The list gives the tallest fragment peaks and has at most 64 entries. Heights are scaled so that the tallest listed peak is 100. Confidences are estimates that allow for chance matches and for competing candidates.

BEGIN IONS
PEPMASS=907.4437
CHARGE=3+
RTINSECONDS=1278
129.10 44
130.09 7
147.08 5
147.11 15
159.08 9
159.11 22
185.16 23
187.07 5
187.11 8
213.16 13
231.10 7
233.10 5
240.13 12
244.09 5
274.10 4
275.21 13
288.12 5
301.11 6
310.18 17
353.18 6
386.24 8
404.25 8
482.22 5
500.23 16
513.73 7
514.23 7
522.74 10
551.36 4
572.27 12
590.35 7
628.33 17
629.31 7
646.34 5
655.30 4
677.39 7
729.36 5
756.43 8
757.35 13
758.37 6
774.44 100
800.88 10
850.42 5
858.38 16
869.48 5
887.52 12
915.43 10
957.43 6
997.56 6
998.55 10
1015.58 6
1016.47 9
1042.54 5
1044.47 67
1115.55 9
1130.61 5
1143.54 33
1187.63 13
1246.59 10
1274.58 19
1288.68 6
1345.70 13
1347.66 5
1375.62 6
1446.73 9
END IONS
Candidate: SVNDRGQTGEVMTGTGDQLPSSVEKK
Probability correct: 0.99
Not ruled out: none
Bonds covered: 19 of 25 | Source protein: Uncharacterized protein (AA0117_g6518, A0A177DJJ2) | Residues: 57-82 | Measured neutral mass: 2719.309 Da | Residues the ladder does not order: S1-V2, N3-R5, G6-Q7, T8-G9, S22-V23
Labelled peaks:
- y1, 147.11
- y2, 275.21
- y3, 404.25
- y5, 590.35
- y6, 677.39
- y7, 774.44
- y8, 887.52
- y9, 1015.58
- y10, 1130.61
- y11, 1187.63
- y12, 1288.68
- y13, 1345.70
- y14, 1446.73
- b2, 187.11
- b5, 572.27
- b7, 757.35
- b9, 915.43
- b10, 1044.47
- b10 2+, 522.74
- b11, 1143.54
- b12, 1274.58
- b13, 1375.62
- y1-H2O, 129.10
- y1-NH3, 130.09
- y3-H2O, 386.24
- y7-H2O, 756.43
- y9-H2O, 997.56
- y9-NH3, 998.55
- b10-H2O 2+, 513.73
- b10-NH3 2+, 514.23
- a2, 159.11
- a10, 1016.47
- a11, 1115.55
- a12, 1246.59
- internal TG, 159.08
- internal GE, 187.07
- internal MT, 233.10
- internal DQ, 244.09
- internal TGD, 274.10
- internal TGE, 288.12
- internal GDQ, 301.11
- internal PSSVE, 500.23
- internal PSSVEK, 628.33

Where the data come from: Sample details: organism: Alternaria alternata; material: resting conidia. Protease for the digest: trypsin. Spectrometer: Q Exactive.